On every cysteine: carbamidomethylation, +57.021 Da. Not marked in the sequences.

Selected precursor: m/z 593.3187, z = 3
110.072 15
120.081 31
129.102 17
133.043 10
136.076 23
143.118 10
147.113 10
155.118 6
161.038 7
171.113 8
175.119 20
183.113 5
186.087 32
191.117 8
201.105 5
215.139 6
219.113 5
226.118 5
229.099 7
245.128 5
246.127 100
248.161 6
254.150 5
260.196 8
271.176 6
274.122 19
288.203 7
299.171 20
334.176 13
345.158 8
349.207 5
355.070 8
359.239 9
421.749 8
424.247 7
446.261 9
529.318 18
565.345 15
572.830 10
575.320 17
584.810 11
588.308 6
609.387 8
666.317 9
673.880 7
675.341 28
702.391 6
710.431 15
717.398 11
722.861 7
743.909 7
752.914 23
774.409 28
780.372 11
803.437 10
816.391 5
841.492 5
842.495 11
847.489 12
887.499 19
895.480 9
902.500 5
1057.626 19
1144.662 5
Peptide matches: {"CIASTTSPLHTHLALR": 0.99}
Elemental formula: C76H128N24O23S
Mass error: +2.1 ppm
Cleavages seen: 11 of 15
Species: Mus musculus
Order taken from the database: C1-I2, P8-L9, H12-L13
Fragment annotation: a2 = 246.127 | y14^2+ = 752.914 | y1 = 175.119 | b2 = 274.122 | y9 = 1057.626 | y9^2+ = 529.318 | H immonium = 110.072 | y6 = 710.431 | y7 = 847.489 | y13^2+ = 717.398 | a1 = 133.043 | y10^2+ = 572.830 | y3 = 359.239 | y5 = 609.387 | b3 = 345.158 | y2 = 288.203 | y14-H2O^2+ = 743.909 | y7^2+ = 424.247 | y12^2+ = 673.880 | y2-NH3 = 271.176 | y10 = 1144.662
Probable co-eluting peptide: ANILVSGNEIR/2 at m/z 593.33, with b2 = 186.087 | b3 = 299.171 | y5 = 588.308 | y6 = 675.341 | y7 = 774.409 | y8 = 887.499

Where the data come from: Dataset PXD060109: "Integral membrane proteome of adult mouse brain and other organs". The specimen is from Mus musculus. The sample: genotype: wild type; material: lung; extract: integral membrane fraction (carbonate-extracted); time: adult. The peptides result from digestion with trypsin.